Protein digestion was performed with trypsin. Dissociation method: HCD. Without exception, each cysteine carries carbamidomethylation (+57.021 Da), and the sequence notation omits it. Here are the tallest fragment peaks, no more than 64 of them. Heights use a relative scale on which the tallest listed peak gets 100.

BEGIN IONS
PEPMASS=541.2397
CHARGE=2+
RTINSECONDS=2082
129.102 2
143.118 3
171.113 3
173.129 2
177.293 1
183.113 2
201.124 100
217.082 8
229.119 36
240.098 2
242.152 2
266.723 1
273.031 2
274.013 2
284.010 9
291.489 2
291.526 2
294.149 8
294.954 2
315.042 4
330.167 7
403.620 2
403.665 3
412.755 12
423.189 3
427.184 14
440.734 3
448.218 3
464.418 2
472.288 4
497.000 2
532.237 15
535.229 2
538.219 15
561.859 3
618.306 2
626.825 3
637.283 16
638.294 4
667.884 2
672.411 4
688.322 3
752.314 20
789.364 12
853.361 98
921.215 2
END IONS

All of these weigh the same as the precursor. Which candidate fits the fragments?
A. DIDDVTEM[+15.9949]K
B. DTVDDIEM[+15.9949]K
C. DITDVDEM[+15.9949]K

C; DITDVDEM[+15.9949]K.

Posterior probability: 99%
Labelled peaks: y2 at 294.149 | y3 at 423.189 | y4 at 538.219 | y5 at 637.283 | y6 at 752.314 | y7 at 853.361 | y7++ at 427.184 | b2 at 229.119 | b3 at 330.167 | y1-H2O at 129.102 | y7-CH4SO at 789.364 | a2 at 201.124 | p-H2O++ at 532.237 | int. TD at 217.082